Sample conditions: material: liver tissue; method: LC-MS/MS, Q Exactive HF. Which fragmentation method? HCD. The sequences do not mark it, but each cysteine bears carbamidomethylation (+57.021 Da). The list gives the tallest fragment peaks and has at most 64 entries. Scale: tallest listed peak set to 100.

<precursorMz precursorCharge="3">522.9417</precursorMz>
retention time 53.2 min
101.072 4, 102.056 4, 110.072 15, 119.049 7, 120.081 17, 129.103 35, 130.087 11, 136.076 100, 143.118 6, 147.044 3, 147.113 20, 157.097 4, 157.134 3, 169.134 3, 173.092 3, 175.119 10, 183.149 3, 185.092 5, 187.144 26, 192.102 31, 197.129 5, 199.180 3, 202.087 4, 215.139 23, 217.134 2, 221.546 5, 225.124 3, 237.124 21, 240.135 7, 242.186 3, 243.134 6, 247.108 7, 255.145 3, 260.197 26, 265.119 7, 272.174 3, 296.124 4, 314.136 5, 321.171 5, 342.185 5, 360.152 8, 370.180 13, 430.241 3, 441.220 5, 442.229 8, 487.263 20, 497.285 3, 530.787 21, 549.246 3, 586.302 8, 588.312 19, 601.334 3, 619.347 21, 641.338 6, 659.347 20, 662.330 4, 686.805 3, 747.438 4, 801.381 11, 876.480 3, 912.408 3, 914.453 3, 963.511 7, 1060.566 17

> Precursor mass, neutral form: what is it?
Subtract 1.00728 from the m/z and multiply the result by 3: 1565.803 Da.

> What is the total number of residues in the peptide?
Residue count: 13.

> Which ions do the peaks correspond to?
  147.113 y1 +K
  260.197 y2 +L
  619.347 y5 +PFD
  747.438 y6 +K
  876.480 y7 +E
  963.511 y8 +S
  1060.566 y9 +P
  530.787 y9 2+
  265.119 b2 +YT
  129.103 y1-H2O
  130.087 y1-NH3
  242.186 y2-H2O
  601.334 y5-H2O
  586.302 y10-H2O 2+
  247.108 b2-H2O
  237.124 a2
  157.097 int PS-CO
  185.092 int PS
  187.144 int TL-CO
  197.129 int TL-H2O
  215.139 int TL
  225.124 int LE-H2O
  243.134 int LE
  296.124 int EPS-H2O
  314.136 int EPS
  360.152 int PFD
  442.229 int PSEK
  102.056 imm(E)
  120.081 imm(F)
  136.076 imm(Y)

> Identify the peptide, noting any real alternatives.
{"YTLEPSEKPFDLK": "99%"}

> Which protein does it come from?
Coatomer subunit gamma-1 (COPG1, Q9Y678), residues 565 to 577.

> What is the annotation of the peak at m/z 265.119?
mz=265.119; ion=b2; description=the first 2 residues (YT), charge 1+